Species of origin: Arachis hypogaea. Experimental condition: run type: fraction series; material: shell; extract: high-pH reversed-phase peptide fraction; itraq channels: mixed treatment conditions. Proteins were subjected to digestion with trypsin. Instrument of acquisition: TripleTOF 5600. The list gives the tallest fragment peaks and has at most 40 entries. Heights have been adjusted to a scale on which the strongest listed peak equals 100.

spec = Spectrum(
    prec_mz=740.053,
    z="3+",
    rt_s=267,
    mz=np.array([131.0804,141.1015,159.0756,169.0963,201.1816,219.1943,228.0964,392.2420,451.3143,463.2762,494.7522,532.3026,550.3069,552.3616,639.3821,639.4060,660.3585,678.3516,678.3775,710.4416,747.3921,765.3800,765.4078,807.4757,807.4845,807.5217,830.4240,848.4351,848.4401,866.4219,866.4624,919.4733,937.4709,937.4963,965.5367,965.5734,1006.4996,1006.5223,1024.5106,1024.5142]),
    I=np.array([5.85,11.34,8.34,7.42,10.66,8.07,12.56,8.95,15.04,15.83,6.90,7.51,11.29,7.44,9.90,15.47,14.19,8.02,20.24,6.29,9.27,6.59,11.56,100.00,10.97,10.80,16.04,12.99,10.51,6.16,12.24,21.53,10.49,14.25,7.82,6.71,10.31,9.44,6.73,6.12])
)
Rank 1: (+304.21)-SASQSTASASASAPASTK(+304.21)
ID confidence: 0.99
Calculated mass: 2217.1698 Da | Backbone bonds with an ion: 14 of 17 | Organism: Arachis hypogaea | Measured neutral mass: 2217.137 Da | Order not shown by the fragments: A9-A11, S12-A13
Marked peaks:
131.0804 int. AS-CO
141.1015 int. AP-CO
159.0756 int. AS
169.0963 int. AP
392.2420 b1
451.3143 y1
463.2762 b2
532.3026 b3-H2O
550.3069 b3
552.3616 y2
639.4060 y3
660.3585 b4-H2O
678.3775 b4
710.4416 y4
747.3921 b5-H2O
765.4078 b5
807.4845 y5
848.4401 b6-H2O
866.4624 b6
919.4733 b7-H2O
937.4963 b7
965.5734 y7
1006.4996 b8-H2O
1024.5142 b8